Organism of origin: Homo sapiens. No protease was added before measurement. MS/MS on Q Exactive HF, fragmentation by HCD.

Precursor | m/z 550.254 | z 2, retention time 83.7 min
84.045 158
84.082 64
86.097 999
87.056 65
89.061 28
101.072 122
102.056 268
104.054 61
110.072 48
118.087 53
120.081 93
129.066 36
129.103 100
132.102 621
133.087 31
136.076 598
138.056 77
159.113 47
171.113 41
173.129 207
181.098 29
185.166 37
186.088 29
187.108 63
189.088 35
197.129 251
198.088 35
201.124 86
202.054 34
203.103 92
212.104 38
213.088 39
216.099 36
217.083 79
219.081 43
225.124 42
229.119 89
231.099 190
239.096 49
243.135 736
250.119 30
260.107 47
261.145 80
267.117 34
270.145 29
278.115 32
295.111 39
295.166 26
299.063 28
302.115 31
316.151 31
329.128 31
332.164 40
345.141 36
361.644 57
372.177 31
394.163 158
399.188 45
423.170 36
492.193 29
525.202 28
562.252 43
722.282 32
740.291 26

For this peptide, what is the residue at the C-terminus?
Residue: leucine or isoleucine (L/I).

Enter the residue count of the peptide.
9 residues.

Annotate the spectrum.
- y1, 132.102
- y2, 261.145
- b2, 231.099
- b3, 394.163
- b4, 525.202
- b6, 740.291
- y2-H2O, 243.135
- b2-H2O, 213.088
- b6-H2O, 722.282
- a2, 203.103
- internal SV-CO, 159.113
- internal SV, 187.108
- internal QS-H2O, 198.088
- internal VE-CO, 201.124
- internal QS, 216.099
- internal VE, 229.119
- internal MQ, 260.107
- internal YM-CO, 267.117
- internal YM, 295.111
- internal SVE, 316.151
- internal YMQ, 423.170
- imm. E-H2O, 84.045
- imm. L/I, 86.097
- imm. Q, 101.072
- imm. E, 102.056
- imm. M, 104.054
- imm. Y, 136.076

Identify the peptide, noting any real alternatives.
* TEYMQSVEL, 99%